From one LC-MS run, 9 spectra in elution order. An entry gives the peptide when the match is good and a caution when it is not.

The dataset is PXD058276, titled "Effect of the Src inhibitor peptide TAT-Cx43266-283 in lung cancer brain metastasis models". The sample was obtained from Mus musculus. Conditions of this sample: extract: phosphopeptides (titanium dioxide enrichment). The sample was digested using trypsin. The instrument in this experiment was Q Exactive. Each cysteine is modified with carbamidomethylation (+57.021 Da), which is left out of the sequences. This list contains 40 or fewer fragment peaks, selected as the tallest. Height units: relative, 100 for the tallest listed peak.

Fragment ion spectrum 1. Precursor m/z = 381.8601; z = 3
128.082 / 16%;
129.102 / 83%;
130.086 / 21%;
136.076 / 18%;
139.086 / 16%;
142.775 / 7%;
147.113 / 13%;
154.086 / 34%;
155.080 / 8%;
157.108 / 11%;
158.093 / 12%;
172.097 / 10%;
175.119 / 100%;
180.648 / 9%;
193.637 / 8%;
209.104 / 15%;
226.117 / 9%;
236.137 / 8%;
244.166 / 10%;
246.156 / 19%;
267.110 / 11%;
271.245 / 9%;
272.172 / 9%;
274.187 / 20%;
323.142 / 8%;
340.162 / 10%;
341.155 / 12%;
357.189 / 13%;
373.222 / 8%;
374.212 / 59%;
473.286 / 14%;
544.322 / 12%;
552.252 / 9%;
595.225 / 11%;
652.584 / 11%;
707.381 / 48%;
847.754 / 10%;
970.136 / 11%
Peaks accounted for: {"y1": 175.119, "y2": 246.156, "y3": 374.212, "y4": 473.286, "y5": 544.322, "y6": 707.381, "y1-H2O": 157.108, "y1-NH3": 158.093, "y3-NH3": 357.189, "internal-AH": 209.104, "imm. Y": 136.076}
Proposed sequence: NNAHYAVQAR, probability 98%
Monoisotopic mass: 1142.5581 Da
Cleavages seen: 6 of 9
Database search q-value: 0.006
Protein's organism: Mus musculus
Precursor neutral mass: 1142.558 Da

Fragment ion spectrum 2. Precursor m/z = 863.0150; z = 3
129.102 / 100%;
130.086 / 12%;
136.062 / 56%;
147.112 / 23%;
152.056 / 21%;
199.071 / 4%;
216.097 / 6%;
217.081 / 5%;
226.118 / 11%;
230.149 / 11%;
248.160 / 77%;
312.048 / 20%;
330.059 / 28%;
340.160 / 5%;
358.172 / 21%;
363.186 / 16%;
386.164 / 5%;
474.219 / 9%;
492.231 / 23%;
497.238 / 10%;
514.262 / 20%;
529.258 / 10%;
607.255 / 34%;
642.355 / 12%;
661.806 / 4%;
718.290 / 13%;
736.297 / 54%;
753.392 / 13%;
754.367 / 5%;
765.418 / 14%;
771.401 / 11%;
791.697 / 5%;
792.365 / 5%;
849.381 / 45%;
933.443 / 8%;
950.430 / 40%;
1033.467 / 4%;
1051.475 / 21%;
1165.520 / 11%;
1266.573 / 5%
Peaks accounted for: {"y1": 147.112, "y2": 248.160, "y3": 363.186, "y4": 492.231, "y5": 607.255, "y6": 736.297, "y7": 849.381, "y8": 950.430, "y9": 1051.475, "y10": 1165.520, "y11": 1266.573, "b3": 358.172, "b5": 514.262, "b6": 642.355, "b7": 771.401, "y1-H2O": 129.102, "y1-NH3": 130.086, "y2-H2O": 230.149, "y4-H2O": 474.219, "y6-H2O": 718.290, "y9-H2O": 1033.467, "b2-NH3": 226.118, "b3-H2O": 340.160, "b5-NH3": 497.238, "b7-H2O": 753.392, "b7-NH3": 754.367, "internal-ES-H2O": 199.071, "internal-TN": 216.097, "internal-ES": 217.081, "internal-NDGV": 386.164}
Proposed sequence: KNDGVKES(ph)S(ph)ESTNTTIEDEDTK, probability 35% / KNDGVKES(ph)SES(ph)TNTTIEDEDTK, probability 35% / KNDGVKESS(ph)ES(ph)TNTTIEDEDTK, probability 20%
Positional isomers that this scan does not fully resolve.
Protein's organism: Mus musculus
Precursor neutral mass: 2586.023 Da

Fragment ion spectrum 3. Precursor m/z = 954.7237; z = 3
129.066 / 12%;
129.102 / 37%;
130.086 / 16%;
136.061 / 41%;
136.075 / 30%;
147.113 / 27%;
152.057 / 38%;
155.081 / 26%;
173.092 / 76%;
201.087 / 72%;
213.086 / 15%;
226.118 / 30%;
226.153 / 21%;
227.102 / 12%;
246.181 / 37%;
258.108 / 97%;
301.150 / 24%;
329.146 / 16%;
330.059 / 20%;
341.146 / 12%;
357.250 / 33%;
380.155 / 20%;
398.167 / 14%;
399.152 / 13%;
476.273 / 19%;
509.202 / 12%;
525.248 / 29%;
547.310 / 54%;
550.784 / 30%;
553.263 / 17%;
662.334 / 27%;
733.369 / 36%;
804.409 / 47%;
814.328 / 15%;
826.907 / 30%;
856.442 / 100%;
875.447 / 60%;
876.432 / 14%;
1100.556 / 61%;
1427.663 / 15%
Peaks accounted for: {"y1": 147.113, "y2": 246.181, "y4": 476.273, "y5": 547.310, "y6": 662.334, "y7": 733.369, "y8": 804.409, "y9": 875.447, "y11": 1100.556, "y11(2+)": 550.784, "b2": 201.087, "b3": 258.108, "b4": 329.146, "y1-H2O": 129.102, "y1-NH3": 130.086, "y14-H3PO4": 1427.663, "y16-H3PO4(2+)": 826.907, "a2": 173.092, "a4": 301.150, "internal-GA": 129.066, "internal-PQ": 226.118, "internal-PK": 226.153, "internal-EP": 227.102}
Proposed sequence: AEGAGTEEEGT(ph)PKES(ph)EPQAAADATEVK, probability 75% / AEGAGT(ph)EEEGTPKES(ph)EPQAAADATEVK, probability 20%
Positional isomers that this scan does not fully resolve.
Protein's organism: Mus musculus
Precursor neutral mass: 2861.149 Da

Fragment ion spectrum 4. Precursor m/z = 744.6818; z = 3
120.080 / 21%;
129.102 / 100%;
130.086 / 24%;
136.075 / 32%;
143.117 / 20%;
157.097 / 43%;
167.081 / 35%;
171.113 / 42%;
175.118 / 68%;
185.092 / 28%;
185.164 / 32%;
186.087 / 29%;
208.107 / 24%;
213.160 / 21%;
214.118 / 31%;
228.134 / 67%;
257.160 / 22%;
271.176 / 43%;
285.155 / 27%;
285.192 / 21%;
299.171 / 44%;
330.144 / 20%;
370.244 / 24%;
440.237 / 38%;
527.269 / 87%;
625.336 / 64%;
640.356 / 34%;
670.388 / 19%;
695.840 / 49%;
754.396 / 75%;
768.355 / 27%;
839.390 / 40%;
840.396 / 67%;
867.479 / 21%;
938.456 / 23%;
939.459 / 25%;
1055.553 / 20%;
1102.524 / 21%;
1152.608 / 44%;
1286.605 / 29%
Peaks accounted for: {"y1": 175.118, "y4": 440.237, "y5": 527.269, "y6": 640.356, "y7": 754.396, "y8": 867.479, "y10": 1055.553, "y11": 1152.608, "y12(2+)": 625.336, "b2": 171.113, "b3": 228.134, "b4": 299.171, "a2": 143.117, "a4": 271.176, "internal-PS-CO": 157.097, "internal-PS-H2O": 167.081, "internal-PS": 185.092, "internal-GGA": 186.087, "internal-GGAV": 285.155}
Proposed sequence: LGGAVEDSSS(ph)PPSTLNLSGAHR, probability 60% / LGGAVEDSS(ph)SPPSTLNLSGAHR, probability 20% / LGGAVEDS(ph)SSPPSTLNLSGAHR, probability 15%
Positional isomers that this scan does not fully resolve.
Protein's organism: Mus musculus
Precursor neutral mass: 2231.024 Da

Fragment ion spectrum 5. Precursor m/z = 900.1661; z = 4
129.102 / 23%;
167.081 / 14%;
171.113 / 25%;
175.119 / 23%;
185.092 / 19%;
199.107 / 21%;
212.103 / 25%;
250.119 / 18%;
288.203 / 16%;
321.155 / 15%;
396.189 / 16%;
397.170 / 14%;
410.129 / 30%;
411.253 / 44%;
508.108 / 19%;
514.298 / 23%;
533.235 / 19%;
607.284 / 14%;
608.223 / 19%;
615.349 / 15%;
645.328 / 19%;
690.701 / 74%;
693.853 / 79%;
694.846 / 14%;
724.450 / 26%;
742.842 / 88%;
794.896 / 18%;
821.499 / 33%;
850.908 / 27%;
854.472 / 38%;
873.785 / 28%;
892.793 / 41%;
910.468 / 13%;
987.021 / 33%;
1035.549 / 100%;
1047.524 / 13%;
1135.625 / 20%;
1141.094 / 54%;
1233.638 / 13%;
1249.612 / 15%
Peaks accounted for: {"y1": 175.119, "y6": 724.450, "y7": 821.499, "y7(2+)": 411.253, "y10": 1135.625, "y17(2+)": 987.021, "y18(2+)": 1035.549, "y18(3+)": 690.701, "y20(2+)": 1141.094, "y24(3+)": 873.785, "y25(3+)": 892.793, "b4": 508.108, "b4-H3PO4": 410.129, "internal-PS-H2O": 167.081, "internal-PT-CO": 171.113, "internal-PS": 185.092, "internal-PT": 199.107, "internal-PN": 212.103, "internal-PSPN": 396.189}
Proposed sequence: (pyro)-QNS(ph)DPTSEGPGPSPNPPSWVRPDNEAPPKVPQR, probability 80% / (pyro)-QNSDPTSEGPGPS(ph)PNPPSWVRPDNEAPPKVPQR, probability 5% / something else, probability 15%
Positional isomers that this scan does not fully resolve.
Protein's organism: Mus musculus
Precursor neutral mass: 3596.635 Da

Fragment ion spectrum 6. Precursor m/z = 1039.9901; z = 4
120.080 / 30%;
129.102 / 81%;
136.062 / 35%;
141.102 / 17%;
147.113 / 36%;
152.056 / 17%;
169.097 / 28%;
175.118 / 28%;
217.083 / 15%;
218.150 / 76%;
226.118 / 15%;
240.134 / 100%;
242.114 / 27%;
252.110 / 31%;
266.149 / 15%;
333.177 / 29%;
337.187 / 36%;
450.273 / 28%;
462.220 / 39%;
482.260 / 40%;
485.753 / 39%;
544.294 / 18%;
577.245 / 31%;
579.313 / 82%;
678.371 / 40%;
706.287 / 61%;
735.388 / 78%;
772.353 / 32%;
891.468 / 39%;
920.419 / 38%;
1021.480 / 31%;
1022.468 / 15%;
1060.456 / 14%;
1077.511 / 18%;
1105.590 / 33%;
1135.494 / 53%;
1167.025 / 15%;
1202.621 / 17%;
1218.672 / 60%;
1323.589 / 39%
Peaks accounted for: {"y1": 147.113, "y2": 218.150, "y3": 333.177, "y4": 462.220, "y5": 577.245, "y6": 706.287, "y8": 920.419, "y12": 1323.589, "y1-H2O": 129.102, "y22-H2O(2+)": 1167.025, "b3-H3PO4": 240.134, "b4-H3PO4": 337.187, "internal-PPA": 266.149, "internal-PPAAL": 450.273, "internal-PAALE": 482.260, "internal-PPAALE": 579.313}
Proposed sequence: GS(ph)LPPAALEPQTTVIHNPVDGIKESSDSTNTTIEDEDAK, probability 55% / GSLPPAALEPQTTVIHNPVDGIKES(ph)SDSTNTTIEDEDAK, probability 20% / GSLPPAALEPQTTVIHNPVDGIKESS(ph)DSTNTTIEDEDAK, probability 10% / something else, probability 15%
Positional isomers that this scan does not fully resolve.
Protein's organism: Mus musculus
Precursor neutral mass: 4155.931 Da

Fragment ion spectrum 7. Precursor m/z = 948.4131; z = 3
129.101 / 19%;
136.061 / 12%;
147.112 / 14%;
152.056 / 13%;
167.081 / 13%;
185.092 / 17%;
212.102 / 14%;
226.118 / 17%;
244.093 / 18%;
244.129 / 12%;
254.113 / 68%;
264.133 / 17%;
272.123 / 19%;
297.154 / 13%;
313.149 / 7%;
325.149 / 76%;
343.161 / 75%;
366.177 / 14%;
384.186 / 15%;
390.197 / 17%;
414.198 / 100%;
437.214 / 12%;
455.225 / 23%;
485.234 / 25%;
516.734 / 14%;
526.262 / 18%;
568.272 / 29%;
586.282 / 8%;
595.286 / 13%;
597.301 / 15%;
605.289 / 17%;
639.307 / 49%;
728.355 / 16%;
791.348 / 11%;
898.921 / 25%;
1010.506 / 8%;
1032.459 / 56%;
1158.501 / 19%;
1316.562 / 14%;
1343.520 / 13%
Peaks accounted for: {"y1": 147.112, "y4": 390.197, "y7": 605.289, "y9": 791.348, "y12": 1032.459, "y12(2+)": 516.734, "y15": 1343.520, "b2": 185.092, "b3": 272.123, "b4": 343.161, "b5": 414.198, "b6": 485.234, "b7": 586.282, "b9": 728.355, "y1-H2O": 129.101, "y14-H3PO4": 1158.501, "y16-H3PO4": 1316.562, "b2-H2O": 167.081, "b3-H2O": 254.113, "b4-H2O": 325.149, "b7-H2O": 568.272, "b8-H2O": 639.307, "a3": 244.129, "internal-GEG": 244.093}
Proposed sequence: (ac)-AASAAATAAASAATAASAASGS(ph)PGSGEGSAGGEK, probability 80% / something else, probability 20%
Precursor neutral mass: 2842.217 Da

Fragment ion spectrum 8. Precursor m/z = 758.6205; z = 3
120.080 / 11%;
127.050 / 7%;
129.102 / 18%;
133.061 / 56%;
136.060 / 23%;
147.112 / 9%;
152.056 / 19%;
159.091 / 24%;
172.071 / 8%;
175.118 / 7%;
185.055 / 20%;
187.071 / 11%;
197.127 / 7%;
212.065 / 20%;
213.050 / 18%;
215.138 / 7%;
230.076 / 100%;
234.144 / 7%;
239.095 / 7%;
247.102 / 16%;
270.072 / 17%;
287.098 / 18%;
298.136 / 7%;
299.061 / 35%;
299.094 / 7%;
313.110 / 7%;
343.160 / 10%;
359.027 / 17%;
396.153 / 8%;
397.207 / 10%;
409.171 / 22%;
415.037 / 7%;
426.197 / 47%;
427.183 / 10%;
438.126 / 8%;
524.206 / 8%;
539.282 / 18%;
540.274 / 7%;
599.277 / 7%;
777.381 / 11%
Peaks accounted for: {"y1": 133.061, "y2": 247.102, "b2": 230.076, "b3": 343.160, "y3-NH3": 287.098, "b2-H2O": 212.065, "b2-NH3": 213.050, "b4-H2O": 426.197, "b4-NH3": 427.183, "b5-H2O": 539.282, "b5-NH3": 540.274, "internal-GN": 172.071, "internal-GE": 187.071, "internal-LT-H2O": 197.127, "internal-LT": 215.138, "imm. W": 159.091}
Proposed sequence: DNLTLWTS(ph)DQQDDDGGEGNN, probability 35% / DNLTLWT(ph)SDQQDDDGGEGNN, probability 15% / DNLT(ph)LWTSDQQDDDGGEGNN, probability 10% / something else, probability 40%
Positional isomers that this scan does not fully resolve.
Precursor neutral mass: 2272.840 Da

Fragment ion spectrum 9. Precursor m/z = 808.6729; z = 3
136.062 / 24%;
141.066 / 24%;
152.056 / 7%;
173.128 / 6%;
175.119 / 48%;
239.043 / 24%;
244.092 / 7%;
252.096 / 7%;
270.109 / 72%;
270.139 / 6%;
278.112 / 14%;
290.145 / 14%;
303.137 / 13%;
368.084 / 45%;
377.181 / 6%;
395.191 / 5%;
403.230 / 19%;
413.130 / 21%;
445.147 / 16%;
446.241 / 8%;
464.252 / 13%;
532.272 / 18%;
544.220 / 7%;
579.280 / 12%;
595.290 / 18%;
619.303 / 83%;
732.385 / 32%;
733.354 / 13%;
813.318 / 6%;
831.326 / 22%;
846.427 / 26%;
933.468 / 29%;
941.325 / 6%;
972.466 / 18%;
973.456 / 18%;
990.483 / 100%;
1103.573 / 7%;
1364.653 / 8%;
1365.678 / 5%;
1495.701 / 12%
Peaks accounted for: {"y1": 175.119, "y2": 290.145, "y3": 403.230, "y4": 532.272, "y5": 619.303, "y6": 732.385, "y7": 846.427, "y8": 933.468, "y9": 990.483, "y10": 1103.573, "y13": 1364.653, "y14": 1495.701, "b2": 239.043, "b3": 368.084, "y9-H2O": 972.466, "y9-NH3": 973.456, "b2-H3PO4": 141.066, "b3-H3PO4": 270.109, "b8-H3PO4": 831.326}
Proposed sequence: S(ph)AEPS(ph)PTVMSSSLGSNLSELDR, probability 85% / S(ph)AEPSPT(ph)VMSSSLGSNLSELDR, probability 10%
Positional isomers that this scan does not fully resolve.
Monoisotopic mass: 2422.9965 Da
Cleavages seen: 14 of 21
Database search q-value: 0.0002
Protein's organism: Mus musculus
Precursor neutral mass: 2422.997 Da